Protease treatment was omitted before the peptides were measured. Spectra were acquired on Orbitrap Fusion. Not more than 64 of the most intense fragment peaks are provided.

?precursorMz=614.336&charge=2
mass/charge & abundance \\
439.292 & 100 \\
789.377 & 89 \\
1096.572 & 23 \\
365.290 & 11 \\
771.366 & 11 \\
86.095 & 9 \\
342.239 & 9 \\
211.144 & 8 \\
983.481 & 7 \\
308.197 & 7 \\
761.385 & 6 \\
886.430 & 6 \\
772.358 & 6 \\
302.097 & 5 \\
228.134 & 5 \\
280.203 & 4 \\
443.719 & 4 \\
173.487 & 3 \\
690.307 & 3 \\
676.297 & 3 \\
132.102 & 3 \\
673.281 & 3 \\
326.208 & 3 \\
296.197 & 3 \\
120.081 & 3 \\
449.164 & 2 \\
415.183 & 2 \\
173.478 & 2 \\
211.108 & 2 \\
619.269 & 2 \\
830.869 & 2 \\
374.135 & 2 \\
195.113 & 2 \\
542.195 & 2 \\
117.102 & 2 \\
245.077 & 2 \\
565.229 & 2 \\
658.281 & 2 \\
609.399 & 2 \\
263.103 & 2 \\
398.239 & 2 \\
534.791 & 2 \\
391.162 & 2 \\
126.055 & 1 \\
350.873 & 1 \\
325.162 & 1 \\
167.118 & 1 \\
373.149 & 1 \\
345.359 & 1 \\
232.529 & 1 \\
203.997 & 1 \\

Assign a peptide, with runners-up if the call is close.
{"VQFDEGLPPIL": "99%"}

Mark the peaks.
132.102  y1
342.239  y3
439.292  y4
609.399  y6
228.134  b2
619.269  b5
676.297  b6
789.377  b7
886.430  b8
983.481  b9
1096.572  b10
211.108  b2-NH3
658.281  b6-H2O
771.366  b7-H2O
772.358  b7-NH3
761.385  a7
167.118  internal PP-CO
195.113  internal PP
211.144  internal LP
245.077  internal DE
263.103  internal FD
302.097  internal DEG
308.197  internal LPP
391.162  internal QFD
415.183  internal DEGL
449.164  internal FDEG
86.095  imm L/I
120.081  imm F